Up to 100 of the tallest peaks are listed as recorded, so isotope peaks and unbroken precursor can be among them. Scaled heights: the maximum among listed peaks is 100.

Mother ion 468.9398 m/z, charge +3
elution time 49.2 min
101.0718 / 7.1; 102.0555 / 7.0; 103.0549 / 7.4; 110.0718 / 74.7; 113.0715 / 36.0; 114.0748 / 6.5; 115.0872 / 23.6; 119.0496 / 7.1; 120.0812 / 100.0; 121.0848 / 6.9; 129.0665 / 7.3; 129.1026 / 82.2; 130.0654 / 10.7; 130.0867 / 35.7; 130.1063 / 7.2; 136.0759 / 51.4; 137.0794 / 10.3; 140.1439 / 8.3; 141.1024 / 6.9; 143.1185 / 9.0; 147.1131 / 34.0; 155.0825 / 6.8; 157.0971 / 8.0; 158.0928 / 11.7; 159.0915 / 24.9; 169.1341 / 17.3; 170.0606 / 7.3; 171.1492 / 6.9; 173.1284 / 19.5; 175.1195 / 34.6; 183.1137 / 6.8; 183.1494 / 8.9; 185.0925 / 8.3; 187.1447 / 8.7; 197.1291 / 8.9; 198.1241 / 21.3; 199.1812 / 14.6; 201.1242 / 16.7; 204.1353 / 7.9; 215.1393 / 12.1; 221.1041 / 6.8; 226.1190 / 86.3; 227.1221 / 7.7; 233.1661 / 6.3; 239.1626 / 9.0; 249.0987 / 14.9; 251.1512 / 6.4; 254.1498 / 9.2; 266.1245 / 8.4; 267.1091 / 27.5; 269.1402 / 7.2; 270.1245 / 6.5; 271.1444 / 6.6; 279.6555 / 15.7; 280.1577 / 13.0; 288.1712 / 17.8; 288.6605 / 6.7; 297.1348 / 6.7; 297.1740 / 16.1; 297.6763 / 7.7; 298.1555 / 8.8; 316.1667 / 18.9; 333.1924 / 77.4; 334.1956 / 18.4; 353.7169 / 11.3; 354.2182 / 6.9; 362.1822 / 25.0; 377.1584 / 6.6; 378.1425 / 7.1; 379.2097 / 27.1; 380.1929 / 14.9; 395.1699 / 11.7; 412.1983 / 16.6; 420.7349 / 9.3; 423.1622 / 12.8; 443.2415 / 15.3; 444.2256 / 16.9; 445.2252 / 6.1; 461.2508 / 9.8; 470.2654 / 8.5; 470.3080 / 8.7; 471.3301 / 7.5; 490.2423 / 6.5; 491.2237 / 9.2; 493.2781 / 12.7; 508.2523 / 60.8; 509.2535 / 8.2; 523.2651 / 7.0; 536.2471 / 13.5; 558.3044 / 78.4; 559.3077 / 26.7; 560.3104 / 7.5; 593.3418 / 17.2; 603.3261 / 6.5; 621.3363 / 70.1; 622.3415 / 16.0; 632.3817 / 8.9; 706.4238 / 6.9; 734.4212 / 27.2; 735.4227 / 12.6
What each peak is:
mz,ion
147.1131,y1 +K
333.1924,y2 +W
461.2508,y3 +Q
558.3044,y4 +P
279.6555,y4++
379.2097,b3 +LQH
508.2523,b4 +E
621.3363,b5 +L
734.4212,b6 +I
129.1026,y1-H2O
130.0867,y1-NH3
316.1667,y2-NH3
443.2415,y3-H2O
444.2256,y3-NH3
271.1444,y4-NH3++
362.1822,b3-NH3
490.2423,b4-H2O
491.2237,b4-NH3
603.3261,b5-H2O
593.3418,a5
706.4238,a6
377.1584,internal QHE-H2O
380.1929,internal HEL
395.1699,internal QHE
412.1983,internal PQW
493.2781,internal HELI
101.0718,Imm-Q
102.0555,Imm-E
110.0718,Imm-H
159.0915,Imm-W
130.1063,y1-H2O isotope
334.1956,y2 isotope
445.2252,y3-NH3 isotope
509.2535,b4 isotope
559.3077,y4 isotope
560.3104,y4 2nd isotope
622.3415,b5 isotope
735.4227,b6 isotope
First choice: LQHELIIPQWK (very high)
Mods: none
Formula: C67H105N17O16
Intensity explained: 51%
Protein: Disintegrin and metalloproteinase domain-containing protein 19 (ADAM19, Q9H013)
Species: Homo sapiens
Measured neutral mass: 1403.798 Da
Residues the ladder does not order: L1-H3

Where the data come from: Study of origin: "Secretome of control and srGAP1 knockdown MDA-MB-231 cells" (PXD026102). Taxon: Homo sapiens. Recorded for this sample: strain: MDA-MB-231; material: conditioned medium (secretome); health: breast cancer; time: 48 h conditioning. Digestion of the proteins employed trypsin. Acquisition instrument: Q Exactive HF.